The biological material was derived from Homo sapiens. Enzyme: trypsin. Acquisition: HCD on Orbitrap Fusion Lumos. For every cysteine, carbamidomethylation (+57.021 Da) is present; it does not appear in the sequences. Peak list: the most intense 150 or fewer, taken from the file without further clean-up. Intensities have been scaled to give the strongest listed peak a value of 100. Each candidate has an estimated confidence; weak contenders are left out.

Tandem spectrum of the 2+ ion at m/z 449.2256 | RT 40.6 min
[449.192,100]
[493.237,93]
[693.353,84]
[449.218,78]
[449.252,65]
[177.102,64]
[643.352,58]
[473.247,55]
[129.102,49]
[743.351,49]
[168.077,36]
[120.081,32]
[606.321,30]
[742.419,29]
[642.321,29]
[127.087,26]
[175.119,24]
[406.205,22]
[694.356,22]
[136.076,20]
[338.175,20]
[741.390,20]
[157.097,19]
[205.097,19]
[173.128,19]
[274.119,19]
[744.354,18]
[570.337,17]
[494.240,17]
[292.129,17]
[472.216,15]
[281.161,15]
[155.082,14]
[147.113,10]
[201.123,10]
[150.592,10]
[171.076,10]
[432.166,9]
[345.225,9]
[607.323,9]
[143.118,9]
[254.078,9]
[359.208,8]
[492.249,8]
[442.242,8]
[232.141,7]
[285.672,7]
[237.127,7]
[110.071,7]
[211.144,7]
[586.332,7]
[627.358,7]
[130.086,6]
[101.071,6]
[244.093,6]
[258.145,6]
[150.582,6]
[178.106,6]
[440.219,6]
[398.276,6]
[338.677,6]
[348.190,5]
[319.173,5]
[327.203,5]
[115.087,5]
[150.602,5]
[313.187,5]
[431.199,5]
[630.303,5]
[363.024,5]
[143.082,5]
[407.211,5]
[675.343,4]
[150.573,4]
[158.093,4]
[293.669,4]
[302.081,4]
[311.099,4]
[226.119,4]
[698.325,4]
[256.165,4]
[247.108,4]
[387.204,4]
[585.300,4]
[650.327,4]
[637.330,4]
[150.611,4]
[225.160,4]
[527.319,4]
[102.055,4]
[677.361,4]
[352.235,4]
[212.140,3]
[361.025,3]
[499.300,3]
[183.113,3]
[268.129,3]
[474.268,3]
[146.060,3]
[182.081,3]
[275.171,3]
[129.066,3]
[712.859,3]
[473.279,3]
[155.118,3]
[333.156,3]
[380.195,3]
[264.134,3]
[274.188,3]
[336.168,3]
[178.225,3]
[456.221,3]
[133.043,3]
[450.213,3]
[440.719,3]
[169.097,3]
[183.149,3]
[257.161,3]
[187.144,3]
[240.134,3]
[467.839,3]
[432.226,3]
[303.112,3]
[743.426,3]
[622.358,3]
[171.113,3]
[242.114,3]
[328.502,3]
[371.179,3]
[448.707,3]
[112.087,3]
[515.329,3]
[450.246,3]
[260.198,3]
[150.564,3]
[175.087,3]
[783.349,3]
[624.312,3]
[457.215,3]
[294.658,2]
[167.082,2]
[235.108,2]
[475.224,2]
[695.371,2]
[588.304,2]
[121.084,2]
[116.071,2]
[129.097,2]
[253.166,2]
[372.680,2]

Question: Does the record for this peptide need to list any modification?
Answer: None to report.

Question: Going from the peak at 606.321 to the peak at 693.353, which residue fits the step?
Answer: Between the peaks lies a gap of 87.032, matching serine (S), for which the residue mass is 87.032.

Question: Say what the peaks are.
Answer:
ion	m/z
y1 +R	175.119
y2 +G	232.141
y3 +S	319.173
y4 +S	406.205
y5 +S	493.237
y6 +L	606.321
y7 +S	693.353
b2 +GF	205.097
b3 +S	292.129
b5 +LS	492.249
y1-NH3	158.093
y5-H2O	475.224
y6-H2O^2+	294.658
y7-H2O	675.343
y7-H2O^2+	338.175
b3-H2O	274.119
b4-H2O	387.204
a2	177.102
a3	264.134
parent-H2O^2+	440.219
internal FSL	348.190
imm R-NH3	112.087
imm F	120.081
imm F M+1	121.084
a2 M+1	178.106
y7-H2O^2+ M+1	338.677
y4 M+1	407.211
parent-H2O^2+ M+1	440.719
y5 M+1	494.240
y6 M+1	607.323
y7 M+1	694.356

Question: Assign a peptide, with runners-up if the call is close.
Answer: GFSLSSSGR
Estimated probability: 0.99

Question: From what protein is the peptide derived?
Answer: Fibrillin-1 (FBN1, P35555), residues 2043 to 2051.

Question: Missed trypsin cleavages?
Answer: No missed cleavages.